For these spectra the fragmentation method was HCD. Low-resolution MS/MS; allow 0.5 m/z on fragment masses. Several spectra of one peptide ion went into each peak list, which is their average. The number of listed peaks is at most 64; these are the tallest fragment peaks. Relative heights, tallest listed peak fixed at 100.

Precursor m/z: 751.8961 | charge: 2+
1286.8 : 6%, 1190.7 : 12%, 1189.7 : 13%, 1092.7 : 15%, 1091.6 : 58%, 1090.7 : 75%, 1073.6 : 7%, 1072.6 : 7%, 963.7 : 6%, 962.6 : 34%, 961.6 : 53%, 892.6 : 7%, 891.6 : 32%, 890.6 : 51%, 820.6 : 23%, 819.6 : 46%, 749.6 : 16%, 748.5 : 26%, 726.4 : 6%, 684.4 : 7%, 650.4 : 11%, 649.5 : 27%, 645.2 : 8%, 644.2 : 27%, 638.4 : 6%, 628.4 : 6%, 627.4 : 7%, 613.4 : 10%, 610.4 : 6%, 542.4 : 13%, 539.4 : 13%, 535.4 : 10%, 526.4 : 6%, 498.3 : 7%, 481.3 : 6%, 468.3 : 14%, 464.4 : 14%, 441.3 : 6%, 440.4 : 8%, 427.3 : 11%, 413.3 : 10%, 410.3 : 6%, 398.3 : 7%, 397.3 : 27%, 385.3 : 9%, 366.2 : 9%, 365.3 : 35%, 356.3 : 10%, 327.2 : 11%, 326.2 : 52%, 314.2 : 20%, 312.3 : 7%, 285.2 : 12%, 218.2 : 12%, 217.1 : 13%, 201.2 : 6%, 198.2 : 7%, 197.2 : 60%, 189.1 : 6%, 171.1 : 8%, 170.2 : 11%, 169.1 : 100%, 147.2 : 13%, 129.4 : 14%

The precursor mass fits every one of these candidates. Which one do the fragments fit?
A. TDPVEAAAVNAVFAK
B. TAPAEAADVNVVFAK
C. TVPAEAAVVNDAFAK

A, i.e. TDPVEAAAVNAVFAK.

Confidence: almost certain
Annotated peaks: 147.2 is y1, 189.1 is a2, 201.2 is y2-NH3, 217.1 is b2, 218.2 is y2, 314.2 is b3, 365.3 is y3, 366.2 is y3 isotope, 385.3 is a4, 410.3 is y8^2, 413.3 is b4, 464.4 is y4, 481.3 is y10^2, 535.4 is y5, 542.4 is b5, 613.4 is b6, 644.2 is y13^2, 649.5 is y6, 650.4 is y6 isotope, 684.4 is b7, 748.5 is y7, 749.6 is y7 isotope, 819.6 is y8, 820.6 is y8 isotope, 890.6 is y9, 891.6 is y9 isotope, 961.6 is y10, 962.6 is y10 isotope, 1072.6 is y11-H2O, 1073.6 is y11-NH3, 1090.7 is y11, 1091.6 is y11 isotope, 1189.7 is y12, 1190.7 is y12 isotope, 1286.8 is y13